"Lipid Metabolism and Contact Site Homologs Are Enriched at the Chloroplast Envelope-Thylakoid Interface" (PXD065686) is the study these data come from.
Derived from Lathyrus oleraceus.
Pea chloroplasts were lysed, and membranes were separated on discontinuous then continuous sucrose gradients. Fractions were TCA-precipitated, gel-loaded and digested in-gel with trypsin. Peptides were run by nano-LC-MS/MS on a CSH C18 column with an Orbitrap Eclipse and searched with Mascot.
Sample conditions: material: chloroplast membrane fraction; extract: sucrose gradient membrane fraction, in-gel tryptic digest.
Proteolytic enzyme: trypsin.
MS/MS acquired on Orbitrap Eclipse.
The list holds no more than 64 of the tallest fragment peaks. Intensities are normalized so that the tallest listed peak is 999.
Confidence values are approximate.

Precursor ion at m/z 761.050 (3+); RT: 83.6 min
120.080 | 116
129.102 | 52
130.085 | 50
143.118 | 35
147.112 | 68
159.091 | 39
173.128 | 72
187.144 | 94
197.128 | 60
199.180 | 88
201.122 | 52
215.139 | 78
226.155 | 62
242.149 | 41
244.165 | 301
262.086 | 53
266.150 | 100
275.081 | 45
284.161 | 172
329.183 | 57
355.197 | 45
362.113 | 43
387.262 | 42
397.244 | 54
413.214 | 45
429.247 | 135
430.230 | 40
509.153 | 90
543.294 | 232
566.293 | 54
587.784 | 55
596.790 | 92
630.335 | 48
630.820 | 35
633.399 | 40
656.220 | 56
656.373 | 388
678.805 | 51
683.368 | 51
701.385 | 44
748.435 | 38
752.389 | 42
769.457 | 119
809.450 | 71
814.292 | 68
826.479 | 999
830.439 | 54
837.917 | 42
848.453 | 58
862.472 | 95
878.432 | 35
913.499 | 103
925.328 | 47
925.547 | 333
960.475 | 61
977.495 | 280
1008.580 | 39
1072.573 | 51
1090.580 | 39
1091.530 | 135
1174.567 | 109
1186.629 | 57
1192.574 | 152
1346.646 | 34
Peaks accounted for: imm. F (120.080), y1-H2O (129.102), y1-NH3 (130.085), y1 (147.112), internal-SL-CO (173.128), a2 (187.144), b2-H2O (197.128), internal-SL (201.122), b2 (215.139), y2-H2O (226.155), internal-LQ (242.149), y2 (244.165), internal-NM(+15.99) (262.086), internal-C(+57.02)N (275.081), b3-H2O (284.161), internal-SLQ (329.183), y3-NH3 (355.197), internal-SC(+57.02)N (362.113), b4-H2O (397.244), internal-LNGQ (413.214), y4 (429.247), internal-TSLQ (430.230), y5 (543.294), y6 (656.373), b7-H2O (683.368), b7 (701.385), y7 (769.457), y8-NH3 (809.450), y8 (826.479), b8-H2O (830.439), b8 (848.453), y9 (925.547), y10-CH4SO (1008.580), y10 (1072.573), y11 (1186.629), y12 (1346.646)
Suggested sequence: LTSLQSAFSC(+57.02)NM(+15.99)VGILNGQPK (99%)
Bond coverage: 14 of 20 | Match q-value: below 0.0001